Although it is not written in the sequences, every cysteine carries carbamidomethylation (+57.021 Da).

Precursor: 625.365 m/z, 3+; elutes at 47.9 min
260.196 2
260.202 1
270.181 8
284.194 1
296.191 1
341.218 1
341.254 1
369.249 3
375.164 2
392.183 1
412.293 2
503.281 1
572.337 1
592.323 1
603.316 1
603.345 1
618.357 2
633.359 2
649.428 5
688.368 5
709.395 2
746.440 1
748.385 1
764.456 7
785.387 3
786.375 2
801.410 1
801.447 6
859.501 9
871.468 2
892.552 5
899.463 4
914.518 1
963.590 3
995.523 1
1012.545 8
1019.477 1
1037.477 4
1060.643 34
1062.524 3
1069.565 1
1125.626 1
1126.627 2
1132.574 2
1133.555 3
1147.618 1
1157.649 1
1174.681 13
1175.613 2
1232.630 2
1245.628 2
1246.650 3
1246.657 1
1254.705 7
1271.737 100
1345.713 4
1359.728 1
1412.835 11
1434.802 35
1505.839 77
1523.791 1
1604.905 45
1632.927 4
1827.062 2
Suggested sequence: GVLVAYPNPAKDYLIIK [99%]
Modified residues: none | Share of listed intensity explained: 79% | Bonds covered: 12 of 16 | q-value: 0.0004 | Peptide ends: one end was not made by the enzyme | Stretches of unproven order: G1-V2, Y13-I15, I16-K17
Explained peaks: 260.196 (y2), 270.181 (b3), 341.254 (a4), 369.249 (b4), 375.164 (YPN internal), 392.183 (DYL internal), 603.345 (b6), 649.428 (y5), 688.368 (PAKDYL internal), 709.395 (y12-NH3 2+), 746.440 (y6-H2O), 764.456 (y6), 859.501 (y15 2+), 892.552 (y7), 963.590 (y8), 1060.643 (y9), 1157.649 (y10-NH3), 1174.681 (y10), 1254.705 (y11-NH3), 1271.737 (y11), 1434.802 (y12), 1505.839 (y13), 1604.905 (y14)

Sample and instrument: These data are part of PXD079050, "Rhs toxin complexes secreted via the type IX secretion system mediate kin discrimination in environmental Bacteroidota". Biological source: Chryseobacterium nematophagum. Sample conditions: material: culture supernatant (secreted proteins); genotype: wild type; time: overnight culture; extract: TCA precipitation. The protein sample was treated with trypsin for digestion. Source instrument: timsTOF HT.